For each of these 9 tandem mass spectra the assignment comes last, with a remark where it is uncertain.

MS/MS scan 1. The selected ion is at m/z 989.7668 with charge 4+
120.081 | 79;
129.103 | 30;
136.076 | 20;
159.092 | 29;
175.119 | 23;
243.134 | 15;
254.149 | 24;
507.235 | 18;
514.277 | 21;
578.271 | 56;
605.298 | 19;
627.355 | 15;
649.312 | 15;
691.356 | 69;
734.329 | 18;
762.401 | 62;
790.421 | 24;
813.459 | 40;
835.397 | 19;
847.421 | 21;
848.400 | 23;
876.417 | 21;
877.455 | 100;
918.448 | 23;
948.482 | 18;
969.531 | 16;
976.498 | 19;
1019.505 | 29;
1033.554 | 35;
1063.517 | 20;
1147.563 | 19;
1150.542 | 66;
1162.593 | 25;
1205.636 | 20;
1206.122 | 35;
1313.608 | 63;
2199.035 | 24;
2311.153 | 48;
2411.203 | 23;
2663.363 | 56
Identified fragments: y1 175.119, y4 507.235, y5 578.271, y6 691.356, y7 790.421, y8 877.455, y10 1033.554, y11 1162.593, b5 649.312, b6 762.401, b21 2311.153, b22 2+ 1205.636, y5-CH4SO 514.277, y6-CH4SO 627.355, y8-CH4SO 813.459, b21-NH3 2+ 1147.563, b25-H2O 2663.363, internal LE 243.134, F immonium 120.081, Y immonium 136.076
Top hit: LKYEDIPEFPVSTVEGHAGQLVLGTLEGVSVIAM(ox)QGR (0.90)
Formula: C176H283N45O56S | Observed mass: 3955.038 Da

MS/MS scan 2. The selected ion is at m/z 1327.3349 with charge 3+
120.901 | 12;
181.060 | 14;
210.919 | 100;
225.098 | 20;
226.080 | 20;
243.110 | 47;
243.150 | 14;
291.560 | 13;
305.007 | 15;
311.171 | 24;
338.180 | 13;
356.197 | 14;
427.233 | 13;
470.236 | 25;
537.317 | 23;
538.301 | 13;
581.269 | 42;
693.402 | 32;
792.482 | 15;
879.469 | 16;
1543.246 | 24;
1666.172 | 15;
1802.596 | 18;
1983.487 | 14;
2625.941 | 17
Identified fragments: y5 537.317, y7 693.402, y8 792.482, b2 243.110, b3 356.197, b4 427.233, b2-H2O 225.098, b2-NH3 226.080, b3-H2O 338.180, b6-NH3 581.269, b9-H2O 879.469
Top hit: QNIANGVTVPSC[+71.0371]INYITGPSNSADIEMDLVVGVHGPVK (0.60)
Observed mass: 3978.983 Da

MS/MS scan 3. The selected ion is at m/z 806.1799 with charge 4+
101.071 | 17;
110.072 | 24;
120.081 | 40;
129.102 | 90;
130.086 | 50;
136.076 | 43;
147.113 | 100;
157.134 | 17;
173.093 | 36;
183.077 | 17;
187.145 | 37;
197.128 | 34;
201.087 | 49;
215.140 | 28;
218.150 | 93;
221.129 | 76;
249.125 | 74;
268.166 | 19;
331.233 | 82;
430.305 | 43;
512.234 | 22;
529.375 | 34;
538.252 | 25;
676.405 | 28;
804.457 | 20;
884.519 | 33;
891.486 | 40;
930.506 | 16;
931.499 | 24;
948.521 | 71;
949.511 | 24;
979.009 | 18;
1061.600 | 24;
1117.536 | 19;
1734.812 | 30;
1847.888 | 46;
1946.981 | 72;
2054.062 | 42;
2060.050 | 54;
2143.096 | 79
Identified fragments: y1 147.113, y2 218.150, y3 331.233, y4 430.305, y5 529.375, y6 676.405, y7 804.457, y8 891.486, y9 948.521, y10 1061.600, b2 201.087, b16 1734.812, b17 1847.888, b18 1946.981, b19 2060.050, y1-H2O 129.102, y1-NH3 130.086, y9-CH4SO 884.519, y9-H2O 930.506, y9-NH3 931.499, b2-H2O 183.077, b5-H2O 512.234, b20-H2O 2143.096, a2 173.093, internal TL-CO 187.145, internal TL-H2O 197.128, internal TL 215.140, Q immonium 101.071, H immonium 110.072
Top hit: EAIDTLKGEGPEDLHELVLTLGSQM(ox)VVLAK (0.99)
Formula: C141H237N35O48S | Observed mass: 3220.690 Da

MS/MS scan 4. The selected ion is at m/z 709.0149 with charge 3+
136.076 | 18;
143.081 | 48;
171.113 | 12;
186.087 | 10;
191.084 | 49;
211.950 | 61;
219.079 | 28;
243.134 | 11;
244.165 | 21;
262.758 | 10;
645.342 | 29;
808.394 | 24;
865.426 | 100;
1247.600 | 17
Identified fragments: y2 244.165, y5 645.342, y6 808.394, y7 865.426, b2 219.079, y11-NH3 1247.600, a2 191.084, internal IG 171.113, internal GQ 186.087, internal IE 243.134, Y immonium 136.076
Top hit: SMESAIEIGQTLGYINC[+71.0371]PK (0.90)
Observed mass: 2124.023 Da

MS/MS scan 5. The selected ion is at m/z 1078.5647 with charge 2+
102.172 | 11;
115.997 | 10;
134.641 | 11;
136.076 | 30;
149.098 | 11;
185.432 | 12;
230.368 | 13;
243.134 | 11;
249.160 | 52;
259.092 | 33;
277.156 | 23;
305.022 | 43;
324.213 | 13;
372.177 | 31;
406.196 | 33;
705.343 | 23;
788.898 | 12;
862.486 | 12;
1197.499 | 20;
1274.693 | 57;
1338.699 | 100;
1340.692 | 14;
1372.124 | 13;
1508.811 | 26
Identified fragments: y12 1338.699, y14 1508.811, b2 277.156, b3 406.196, b6 705.343, y12-CH4SO 1274.693, a2 249.160, internal IE 243.134, internal EE 259.092, internal IEE 372.177, Y immonium 136.076
Top hit: YIEELGLPAYDAM(ox)VLTLTK (0.90)
Formula: C99H158N20O31S | Observed mass: 2155.115 Da

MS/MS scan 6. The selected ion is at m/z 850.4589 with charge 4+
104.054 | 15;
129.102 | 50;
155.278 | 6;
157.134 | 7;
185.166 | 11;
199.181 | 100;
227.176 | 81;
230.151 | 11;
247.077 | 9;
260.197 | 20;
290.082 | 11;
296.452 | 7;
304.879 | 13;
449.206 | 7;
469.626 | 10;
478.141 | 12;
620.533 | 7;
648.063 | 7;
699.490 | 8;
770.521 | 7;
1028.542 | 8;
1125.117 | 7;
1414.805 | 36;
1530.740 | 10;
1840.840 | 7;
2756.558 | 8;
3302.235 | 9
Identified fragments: y2 260.197, y8 770.521, y14 1414.805, b2 227.176, y1-H2O 129.102, a2 199.181, internal TK 230.151, internal MD 247.077, internal DC[+71.0371] 290.082, internal MDC[+71.0371]G 478.141, M immonium 104.054
Top hit: ILMDC[+71.0371]GISPDDRVGVLTKPSLEMSAAVLGVLK (0.60)
Observed mass: 3397.806 Da

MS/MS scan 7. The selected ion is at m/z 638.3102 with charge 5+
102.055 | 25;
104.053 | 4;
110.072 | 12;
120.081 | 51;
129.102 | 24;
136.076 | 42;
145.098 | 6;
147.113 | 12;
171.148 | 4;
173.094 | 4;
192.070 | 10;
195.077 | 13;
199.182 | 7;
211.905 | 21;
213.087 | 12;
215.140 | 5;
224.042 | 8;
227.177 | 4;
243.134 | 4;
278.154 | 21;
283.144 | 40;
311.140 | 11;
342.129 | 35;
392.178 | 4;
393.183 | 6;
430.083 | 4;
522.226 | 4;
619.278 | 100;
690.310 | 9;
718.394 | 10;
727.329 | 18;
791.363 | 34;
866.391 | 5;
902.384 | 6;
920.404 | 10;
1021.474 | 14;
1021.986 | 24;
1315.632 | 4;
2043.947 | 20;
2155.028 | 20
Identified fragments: y1 147.113, y2 278.154, y3 393.183, y4 522.226, y5 619.278, y6 690.310, y7 791.363, y8 920.404, b2 311.140, b6 727.329, b17 2+ 1021.474, b18 2155.028, y1-H2O 129.102, y8-H2O 902.384, a2 283.144, internal TA-CO 145.098, internal TA 173.094, internal LI-CO 199.182, internal LE-CO 215.140, internal LI 227.177, internal LE 243.134, internal PED 342.129, E immonium 102.055, M immonium 104.053, H immonium 110.072, F immonium 120.081, Y immonium 136.076
Top hit: FYAAHHPFTMPVREDLELIETAPEDMK (0.90)
Formula: C144H215N35O43S2 | Observed mass: 3186.515 Da

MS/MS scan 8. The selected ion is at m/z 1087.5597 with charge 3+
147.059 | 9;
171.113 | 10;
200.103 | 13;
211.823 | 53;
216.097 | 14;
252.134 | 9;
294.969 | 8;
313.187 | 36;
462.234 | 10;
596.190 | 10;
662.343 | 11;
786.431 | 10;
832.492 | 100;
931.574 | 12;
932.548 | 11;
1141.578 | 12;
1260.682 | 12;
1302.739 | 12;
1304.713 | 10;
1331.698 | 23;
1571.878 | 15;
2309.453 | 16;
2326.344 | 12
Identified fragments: y8 832.492, y9 931.574, y14 1302.739, y17 1571.878, y17 2+ 786.431, b2 171.113, internal AGS 216.097
Top hit: AVATNEVNAAMGTIC[+71.0371]ATPTAGSAGVVPGTLFAVK (0.60)
Observed mass: 3259.657 Da

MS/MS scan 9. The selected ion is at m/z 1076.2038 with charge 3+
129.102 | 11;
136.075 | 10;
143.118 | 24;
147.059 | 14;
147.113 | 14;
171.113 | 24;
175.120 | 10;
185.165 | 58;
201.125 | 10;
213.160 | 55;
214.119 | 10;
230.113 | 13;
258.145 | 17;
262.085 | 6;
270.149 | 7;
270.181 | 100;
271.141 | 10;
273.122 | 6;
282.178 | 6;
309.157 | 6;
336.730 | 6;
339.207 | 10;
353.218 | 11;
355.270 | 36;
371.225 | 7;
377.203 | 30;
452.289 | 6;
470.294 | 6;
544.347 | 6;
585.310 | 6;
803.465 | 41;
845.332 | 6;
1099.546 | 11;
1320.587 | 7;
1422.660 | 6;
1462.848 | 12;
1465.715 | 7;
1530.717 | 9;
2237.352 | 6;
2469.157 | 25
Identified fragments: y1 147.113, y3 377.203, y20 2+ 1099.546, y26 2+ 1422.660, b2 213.160, b3 270.181, b5 470.294, y1-H2O 129.102, y2-H2O 258.145, y13-CH4SO 1465.715, b5-H2O 452.289, a2 185.165, internal LG-CO 143.118, internal LG 171.113, internal IS 201.125, internal AAA 214.119, internal SC[+71.0371] 262.085, internal AAAG 271.141, internal SNA 273.122
Top hit: VLGISC[+71.0371]ISNAAAGILDQPLSHDEVM[+15.9949]EVTEK (0.60)
Observed mass: 3225.590 Da

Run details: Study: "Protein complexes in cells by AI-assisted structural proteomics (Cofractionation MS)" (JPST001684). The sample is from Bacillus subtilis subsp. subtilis str. 168. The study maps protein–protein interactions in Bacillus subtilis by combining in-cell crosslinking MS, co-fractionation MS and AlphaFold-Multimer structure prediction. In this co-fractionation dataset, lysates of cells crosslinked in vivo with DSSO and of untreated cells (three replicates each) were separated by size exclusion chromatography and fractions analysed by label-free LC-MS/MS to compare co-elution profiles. Enzymatic digestion was performed using trypsin. Tandem mass spectra were obtained on Q Exactive.